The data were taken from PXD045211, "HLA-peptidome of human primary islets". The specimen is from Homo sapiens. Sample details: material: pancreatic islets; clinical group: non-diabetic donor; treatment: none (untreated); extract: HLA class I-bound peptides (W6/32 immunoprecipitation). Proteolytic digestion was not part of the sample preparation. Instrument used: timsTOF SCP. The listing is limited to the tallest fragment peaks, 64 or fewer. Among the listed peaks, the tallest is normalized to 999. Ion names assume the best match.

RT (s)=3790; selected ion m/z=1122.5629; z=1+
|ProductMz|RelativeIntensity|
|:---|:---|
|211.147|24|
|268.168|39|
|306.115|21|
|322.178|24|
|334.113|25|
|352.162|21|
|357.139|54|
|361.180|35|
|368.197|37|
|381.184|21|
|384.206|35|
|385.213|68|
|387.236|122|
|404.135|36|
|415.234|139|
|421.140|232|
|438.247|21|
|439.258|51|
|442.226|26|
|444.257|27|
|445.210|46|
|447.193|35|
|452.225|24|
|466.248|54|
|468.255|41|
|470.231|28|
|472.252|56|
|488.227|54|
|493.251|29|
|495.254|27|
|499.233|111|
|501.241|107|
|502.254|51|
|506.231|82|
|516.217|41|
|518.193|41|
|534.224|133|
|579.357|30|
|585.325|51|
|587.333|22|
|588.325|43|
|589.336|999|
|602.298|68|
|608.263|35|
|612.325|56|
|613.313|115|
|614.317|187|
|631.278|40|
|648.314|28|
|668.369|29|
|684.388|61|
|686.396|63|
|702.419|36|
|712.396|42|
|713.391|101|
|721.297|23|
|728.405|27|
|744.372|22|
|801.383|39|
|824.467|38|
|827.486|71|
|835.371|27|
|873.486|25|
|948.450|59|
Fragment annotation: 322.178 -> y3 | 589.336 -> y6 | 702.419 -> y7 | 306.115 -> b3 | 421.140 -> b4 | 534.224 -> b5 | 631.278 -> b6 | 801.383 -> b8 | 948.450 -> b9 | 357.139 -> b4-CH4SO | 470.231 -> b5-CH4SO | 516.217 -> b5-H2O | 506.231 -> a5 | 268.168 -> PLG internal | 334.113 -> M(ox)AD internal | 415.234 -> PLGF internal | 439.258 -> DIPL internal | 447.193 -> M(ox)ADI internal | 472.252 -> PLGFG internal
Best hit: SM(ox)ADIPLGFGV, 99%
Molecular formula: C50H79N11O16S; Bond coverage: 6 of 10; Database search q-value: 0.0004; Organism: Homo sapiens; Neutral mass: 1121.556 Da; Residues the ladder does not order: S1-A3, L7-G8, G10-V11